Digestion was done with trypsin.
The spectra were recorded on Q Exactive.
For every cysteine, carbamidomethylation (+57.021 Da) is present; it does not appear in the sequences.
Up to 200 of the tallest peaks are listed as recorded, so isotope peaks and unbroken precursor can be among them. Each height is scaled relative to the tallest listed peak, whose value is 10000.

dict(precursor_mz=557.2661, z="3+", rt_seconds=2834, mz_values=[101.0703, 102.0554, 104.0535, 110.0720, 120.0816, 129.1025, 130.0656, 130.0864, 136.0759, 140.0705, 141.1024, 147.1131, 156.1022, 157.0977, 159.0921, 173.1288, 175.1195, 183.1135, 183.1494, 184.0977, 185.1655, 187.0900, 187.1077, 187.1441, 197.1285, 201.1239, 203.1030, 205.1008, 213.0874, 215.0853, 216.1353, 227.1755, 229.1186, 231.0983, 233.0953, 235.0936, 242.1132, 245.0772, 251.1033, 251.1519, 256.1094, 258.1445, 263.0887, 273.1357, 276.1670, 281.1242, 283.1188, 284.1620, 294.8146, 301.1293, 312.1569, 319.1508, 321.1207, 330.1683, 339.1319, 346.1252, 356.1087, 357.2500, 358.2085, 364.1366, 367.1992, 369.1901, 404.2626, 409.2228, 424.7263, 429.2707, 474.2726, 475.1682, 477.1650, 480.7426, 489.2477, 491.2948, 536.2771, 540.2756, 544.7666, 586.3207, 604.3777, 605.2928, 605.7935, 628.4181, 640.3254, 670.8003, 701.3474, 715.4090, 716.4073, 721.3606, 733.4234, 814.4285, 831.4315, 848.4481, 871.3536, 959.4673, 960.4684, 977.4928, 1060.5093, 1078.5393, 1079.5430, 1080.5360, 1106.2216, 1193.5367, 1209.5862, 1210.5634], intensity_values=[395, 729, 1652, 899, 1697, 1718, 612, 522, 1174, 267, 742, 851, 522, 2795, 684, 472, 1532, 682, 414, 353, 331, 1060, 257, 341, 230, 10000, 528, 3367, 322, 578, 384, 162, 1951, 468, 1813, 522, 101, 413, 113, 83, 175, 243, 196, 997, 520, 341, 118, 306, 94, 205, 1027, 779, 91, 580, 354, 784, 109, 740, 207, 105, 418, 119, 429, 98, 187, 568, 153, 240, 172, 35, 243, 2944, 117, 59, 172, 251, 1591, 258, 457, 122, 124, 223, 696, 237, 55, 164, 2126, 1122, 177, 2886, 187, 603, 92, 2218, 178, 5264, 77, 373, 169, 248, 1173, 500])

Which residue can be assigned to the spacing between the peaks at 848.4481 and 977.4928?
A difference of 129.0447 is observed; it matches glutamate (E), residue mass 129.0426.

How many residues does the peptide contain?
14 amino acid residues.

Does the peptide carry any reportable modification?
None.

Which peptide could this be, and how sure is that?
DLTMMTEDEISKTR, very high

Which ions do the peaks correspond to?
102.0554 [immonium E], 104.0535 [immonium M], 175.1195 [y1], 201.1239 [a2], 203.1030 [internal TE-28], 205.1008 [internal TM-28], 213.0874 [internal TE-18], 215.0853 [internal TM-18], 216.1353 [internal SK], 229.1186 [b2], 231.0983 [internal TE], 233.0953 [internal TM], 235.0936 [internal MM-28], 245.0772 [internal ED], 263.0887 [internal MM], 276.1670 [y2], 312.1569 [b3-18], 330.1683 [b3], 346.1252 [internal TED], 358.2085 [y6-18^2], 364.1366 [internal TMM], 404.2626 [y3], 424.7263 [y7^2], 474.2726 [y4-17], 475.1682 [internal TEDE], 477.1650 [internal MTED], 489.2477 [y8^2], 491.2948 [y4], 604.3777 [y5], 605.2928 [y10^2], 715.4090 [y6-18], 716.4073 [y6-18 iso1], 733.4234 [y6], 848.4481 [y7], 977.4928 [y8], 1078.5393 [y9], 1079.5430 [y9 iso1], 1209.5862 [y10]

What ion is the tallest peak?
Peak at m/z 201.1239, assigned a2: the first 2 residues (DL), charge 1+, minus CO.